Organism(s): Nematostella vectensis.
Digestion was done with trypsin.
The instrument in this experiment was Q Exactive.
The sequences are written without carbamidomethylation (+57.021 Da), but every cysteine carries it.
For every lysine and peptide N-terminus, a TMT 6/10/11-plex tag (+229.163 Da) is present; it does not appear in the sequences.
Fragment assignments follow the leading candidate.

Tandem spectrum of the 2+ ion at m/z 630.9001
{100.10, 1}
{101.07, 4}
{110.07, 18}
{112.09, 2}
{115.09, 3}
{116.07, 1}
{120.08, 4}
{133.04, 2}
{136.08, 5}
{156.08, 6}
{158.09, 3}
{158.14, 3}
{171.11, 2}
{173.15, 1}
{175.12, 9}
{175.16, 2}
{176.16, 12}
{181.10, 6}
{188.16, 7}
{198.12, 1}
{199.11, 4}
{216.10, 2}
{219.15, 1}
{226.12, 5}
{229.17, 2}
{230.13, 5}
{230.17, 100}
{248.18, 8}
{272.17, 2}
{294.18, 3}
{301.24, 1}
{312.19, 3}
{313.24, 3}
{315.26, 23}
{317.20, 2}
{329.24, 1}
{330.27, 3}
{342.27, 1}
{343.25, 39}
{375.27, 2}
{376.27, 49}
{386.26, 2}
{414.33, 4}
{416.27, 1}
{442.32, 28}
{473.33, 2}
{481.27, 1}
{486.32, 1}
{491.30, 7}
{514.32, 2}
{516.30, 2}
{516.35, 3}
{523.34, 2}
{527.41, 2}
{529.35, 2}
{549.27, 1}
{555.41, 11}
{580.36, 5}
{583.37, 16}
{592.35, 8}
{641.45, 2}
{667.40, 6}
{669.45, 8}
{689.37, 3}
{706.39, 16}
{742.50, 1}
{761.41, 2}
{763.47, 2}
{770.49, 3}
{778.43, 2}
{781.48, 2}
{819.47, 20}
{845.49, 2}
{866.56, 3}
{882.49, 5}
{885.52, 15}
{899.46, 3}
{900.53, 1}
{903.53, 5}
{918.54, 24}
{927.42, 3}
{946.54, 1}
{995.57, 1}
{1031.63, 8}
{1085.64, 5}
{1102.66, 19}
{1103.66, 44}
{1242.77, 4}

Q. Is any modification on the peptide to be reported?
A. Negative.

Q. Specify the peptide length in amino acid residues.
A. 7 residues in total.

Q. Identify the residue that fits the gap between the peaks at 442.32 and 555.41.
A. Measured gap 113.09 versus residue mass 113.08: a match to leucine or isoleucine (L/I).

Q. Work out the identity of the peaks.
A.
230.17 intact tag
376.27 y1
343.25 b1
442.32 b2
918.54 y6
315.26 a1
819.47 y5
706.39 y4
885.52 b6
555.41 b3
592.35 y3
669.45 b4
491.30 y2
414.33 a2
770.49 b5
689.37 y4-NH3
641.45 a4
527.41 a3
900.53 y6-H2O
742.50 a5

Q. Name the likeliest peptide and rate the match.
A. IVLNTDK
Confidence: 0.99
Close rivals: nothing close

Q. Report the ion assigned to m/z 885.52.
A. m/z 885.52 represents b6, namely the first 6 residues (IVLNTD), charge 1+.

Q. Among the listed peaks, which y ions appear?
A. y1, y2, y3, y4, y5 and y6.

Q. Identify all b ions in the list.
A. b1, b2, b3, b4, b5 and b6.